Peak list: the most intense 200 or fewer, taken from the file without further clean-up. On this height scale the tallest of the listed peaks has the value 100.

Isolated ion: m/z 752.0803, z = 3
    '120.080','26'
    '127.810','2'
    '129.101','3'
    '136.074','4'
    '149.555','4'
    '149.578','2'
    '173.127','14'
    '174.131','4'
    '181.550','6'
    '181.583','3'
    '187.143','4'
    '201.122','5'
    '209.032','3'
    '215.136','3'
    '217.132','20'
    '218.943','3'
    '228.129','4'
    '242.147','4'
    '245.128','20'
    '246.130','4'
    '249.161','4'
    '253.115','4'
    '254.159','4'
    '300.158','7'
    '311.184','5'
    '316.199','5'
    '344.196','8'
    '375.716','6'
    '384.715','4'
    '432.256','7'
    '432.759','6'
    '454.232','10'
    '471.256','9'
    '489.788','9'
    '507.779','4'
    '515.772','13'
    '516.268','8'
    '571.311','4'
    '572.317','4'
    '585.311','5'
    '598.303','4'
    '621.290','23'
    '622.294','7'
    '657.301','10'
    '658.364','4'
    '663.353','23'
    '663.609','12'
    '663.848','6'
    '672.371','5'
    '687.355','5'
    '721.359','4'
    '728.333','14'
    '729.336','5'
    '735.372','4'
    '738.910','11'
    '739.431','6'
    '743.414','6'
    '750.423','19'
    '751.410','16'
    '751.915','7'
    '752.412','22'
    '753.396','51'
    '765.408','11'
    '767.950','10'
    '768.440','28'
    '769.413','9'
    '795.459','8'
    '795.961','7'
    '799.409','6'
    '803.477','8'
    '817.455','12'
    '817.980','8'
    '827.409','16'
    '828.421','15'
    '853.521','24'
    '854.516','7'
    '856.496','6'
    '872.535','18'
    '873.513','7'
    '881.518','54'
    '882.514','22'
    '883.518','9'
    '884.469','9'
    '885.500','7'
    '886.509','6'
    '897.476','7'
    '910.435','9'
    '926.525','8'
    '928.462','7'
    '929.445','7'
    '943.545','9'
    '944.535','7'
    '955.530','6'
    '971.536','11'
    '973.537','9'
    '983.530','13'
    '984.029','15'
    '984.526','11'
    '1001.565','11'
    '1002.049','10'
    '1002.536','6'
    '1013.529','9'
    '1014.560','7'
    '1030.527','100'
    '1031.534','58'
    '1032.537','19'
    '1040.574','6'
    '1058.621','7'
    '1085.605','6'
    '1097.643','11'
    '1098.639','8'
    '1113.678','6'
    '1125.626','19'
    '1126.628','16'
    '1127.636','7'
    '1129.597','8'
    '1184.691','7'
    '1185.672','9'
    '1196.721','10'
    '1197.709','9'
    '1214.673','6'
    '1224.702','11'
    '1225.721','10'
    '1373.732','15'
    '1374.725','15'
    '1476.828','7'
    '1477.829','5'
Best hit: RLNSPLSLPFVPGRVPPSSFS
Est. probability: 90%
PTMs: none
Elemental formula: C104H164N28O28
Mass error: -3.5 ppm
Share of listed intensity explained: 44%
From protein: Opiorphin prepropeptide (OPRPN, Q99935)
Residues: 56-76
Taxon: Homo sapiens
Neutral mass: 2253.219 Da
Order taken from the database: R1-S7, P12-R14, P16-S19, F20-S21
Labelled peaks:
imm F 120.080
y2 253.115
internal PGR 311.184
internal PFV 344.196
b7-H2O 2+ 375.716
b7 2+ 384.715
b8-H2O 2+ 432.256
b8-H2O 2+ isotope 432.759
b4-NH3 454.232
b9 2+ 489.788
y10 2+ 515.772
y6 621.290
y6 isotope 622.294
y13 2+ 687.355
b7-H2O 750.423
b14 2+ 767.950
b7 768.440
a8 853.521
b8 881.518
b8 isotope 882.514
b8 2nd isotope 883.518
b19 2+ 1001.565
y10 1030.527
y10 isotope 1031.534
y10 2nd isotope 1032.537
y20-H2O 2+ 1040.574
a10 1097.643
a10 isotope 1098.639
b10 1125.626
b10 isotope 1126.628
b10 2nd isotope 1127.636
y11 1129.597
b11 1224.702
y13 1373.732
y13 isotope 1374.725

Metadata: The sample was taken from Homo sapiens. Recorded for this sample: material: tear fluid; extract: endogenous peptides (10 kDa filtrate). The analysis was done without digesting the sample with a protease. Run on Orbitrap Eclipse, fragmented with HCD.